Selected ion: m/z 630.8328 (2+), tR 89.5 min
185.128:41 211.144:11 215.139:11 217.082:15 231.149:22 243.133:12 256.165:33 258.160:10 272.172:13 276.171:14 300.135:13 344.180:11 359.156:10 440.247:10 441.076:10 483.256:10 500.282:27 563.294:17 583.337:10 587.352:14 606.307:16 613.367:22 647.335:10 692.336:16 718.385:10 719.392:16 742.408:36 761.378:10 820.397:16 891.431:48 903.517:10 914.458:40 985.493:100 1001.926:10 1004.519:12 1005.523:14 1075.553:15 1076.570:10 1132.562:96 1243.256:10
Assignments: int(IP) 211.144; int(EI-28) 215.139; int(EI) 243.133; b2-18 258.160; b2 276.171; y4-17 483.256; y4 500.282; y5 613.367; y6 742.408; b7 761.378; y8 914.458; y9 985.493; y10 1132.562
Candidate peptides:
1. KFAGDEIPLDR: very high, 99%
Modifications: none; Chemical formula: C56H89N15O18; Intensity explained: 48%; Bond coverage: 6 of 10; Protein: Threonine synthase (thrC, Q8KAW6); Location: 61-71; Taxon: Chlorobaculum tepidum; Neutral mass: 1259.651 Da
Likely interfering peptide: ALAIAQEAGYPR, charge 2, m/z 630.34; its peaks: b2 185.128; b3 256.165; y2 272.172; y5 563.294; y6 692.336; y7 820.397; y8 891.431; y9 1004.519; y10 1075.553

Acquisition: Sample origin: Chlorobaculum tepidum TLS. Lysis in S-TRAP buffer, TCEP/IAA, S-TRAP digestion, C18 desalting; nanoLC (C18, 45 min gradient for globules, 180 min for cells) on Orbitrap Fusion Lumos, DDA, HCD. Digestion of the proteins employed trypsin. The method of fragmentation was HCD.